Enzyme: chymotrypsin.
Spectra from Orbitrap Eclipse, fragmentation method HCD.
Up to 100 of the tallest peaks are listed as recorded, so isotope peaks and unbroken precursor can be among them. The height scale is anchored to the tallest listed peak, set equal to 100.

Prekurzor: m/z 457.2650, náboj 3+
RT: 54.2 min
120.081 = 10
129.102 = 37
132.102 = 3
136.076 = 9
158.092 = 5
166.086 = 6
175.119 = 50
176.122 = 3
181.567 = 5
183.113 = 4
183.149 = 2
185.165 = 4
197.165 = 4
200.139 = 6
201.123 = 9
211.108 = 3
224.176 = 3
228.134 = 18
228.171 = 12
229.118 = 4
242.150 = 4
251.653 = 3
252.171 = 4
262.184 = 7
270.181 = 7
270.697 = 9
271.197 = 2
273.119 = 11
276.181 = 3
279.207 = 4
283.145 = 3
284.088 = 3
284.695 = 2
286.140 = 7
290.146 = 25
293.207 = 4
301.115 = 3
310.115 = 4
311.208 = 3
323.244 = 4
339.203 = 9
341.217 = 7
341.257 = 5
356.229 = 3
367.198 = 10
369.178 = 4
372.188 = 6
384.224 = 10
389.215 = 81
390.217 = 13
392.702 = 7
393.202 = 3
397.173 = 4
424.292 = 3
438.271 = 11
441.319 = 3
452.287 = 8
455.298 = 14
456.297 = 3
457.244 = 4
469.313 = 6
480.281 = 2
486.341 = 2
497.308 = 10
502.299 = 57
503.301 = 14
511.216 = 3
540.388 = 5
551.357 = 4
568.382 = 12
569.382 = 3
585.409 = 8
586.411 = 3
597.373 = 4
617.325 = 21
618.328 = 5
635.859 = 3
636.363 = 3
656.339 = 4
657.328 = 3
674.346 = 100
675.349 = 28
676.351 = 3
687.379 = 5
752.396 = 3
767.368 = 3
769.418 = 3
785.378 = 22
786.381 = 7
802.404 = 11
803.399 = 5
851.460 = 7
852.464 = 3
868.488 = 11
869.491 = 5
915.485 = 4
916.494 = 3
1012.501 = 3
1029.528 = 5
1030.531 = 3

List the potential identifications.
1) VKINLQGDIVDR, confident

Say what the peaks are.
175.119 y_1; 290.146 y_2; 389.215 y_3; 502.299 y_4; 251.653 y_4(2+); 617.325 y_5; 674.346 y_6; 802.404 y_7; 915.485 y_8; 1029.528 y_9; 635.859 y_11(2+); 228.171 b_2; 341.257 b_3; 455.298 b_4; 568.382 b_5; 284.695 b_5(2+); 868.488 b_8; 158.092 y_1-17; 273.119 y_2-17; 372.188 y_3-17; 656.339 y_6-18; 785.378 y_7-17; 392.702 y_7-18(2+); 1012.501 y_9-17; 323.244 b_3-18; 438.271 b_4-17; 551.357 b_5-17; 276.181 b_5-17(2+); 851.460 b_8-17; 540.388 a_5; 200.139 internal IN-28; 201.123 internal DI-28; 228.134 internal IN; 229.118 internal DI; 242.150 internal LQ; 286.140 internal GDI; 301.115 internal QGD; 341.217 internal INL; 356.229 internal KIN; 469.313 internal KINL; 176.122 y_1 M+1; 390.217 y_3 M+1; 393.202 y_7-18(2+) M+1; 456.297 b_4 M+1; 503.301 y_4 M+1; 569.382 b_5 M+1; 618.328 y_5 M+1; 636.363 y_11(2+) M+1; 675.349 y_6 M+1; 676.351 y_6 M+2; 786.381 y_7-17 M+1; 852.464 b_8-17 M+1; 869.491 b_8 M+1; 916.494 y_8 M+1; 1030.531 y_9 M+1